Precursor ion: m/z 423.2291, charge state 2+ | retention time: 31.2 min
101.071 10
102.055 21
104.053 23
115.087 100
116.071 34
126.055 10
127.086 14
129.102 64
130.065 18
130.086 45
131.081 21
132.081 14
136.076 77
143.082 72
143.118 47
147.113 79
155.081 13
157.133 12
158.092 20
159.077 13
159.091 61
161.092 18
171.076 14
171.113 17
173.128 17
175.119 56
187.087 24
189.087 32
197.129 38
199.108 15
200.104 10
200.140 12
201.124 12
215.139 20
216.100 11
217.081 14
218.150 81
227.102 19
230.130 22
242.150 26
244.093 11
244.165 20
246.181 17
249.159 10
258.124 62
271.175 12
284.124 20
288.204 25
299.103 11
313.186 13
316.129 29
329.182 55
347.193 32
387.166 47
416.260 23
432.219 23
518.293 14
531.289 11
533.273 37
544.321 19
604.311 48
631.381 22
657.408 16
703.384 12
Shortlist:
#1 AAVAWEAK	99%
Formula: C39H60N10O11
Calculated monoisotopic mass: 844.4443 Da
Mass error: -0.8 ppm
Bond coverage: 6 of 7
Protein: Alcohol dehydrogenase class-3 (Fdh, P46415)
Residues: 13-20
Protein's organism: Drosophila melanogaster
Ions assigned: 102.055 E immonium, 115.087 a2, 129.102 y1-H2O, 130.086 y1-NH3, 143.082 b2, 147.113 y1, 159.091 W immonium, 200.140 y2-H2O, 201.124 y2-NH3, 218.150 y2, 242.150 b3, 313.186 b4, 329.182 y3-H2O, 347.193 y3, 387.166 int AWE, 533.273 y4, 604.311 y5, 703.384 y6

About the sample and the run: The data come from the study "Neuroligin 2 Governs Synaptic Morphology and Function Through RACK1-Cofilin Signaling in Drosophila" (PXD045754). Species of origin: Drosophila melanogaster. Conditions of this sample: extract: affinity pull-down. The proteins underwent trypsin digestion. Instrument used: Q Exactive. Fragmentation used: HCD.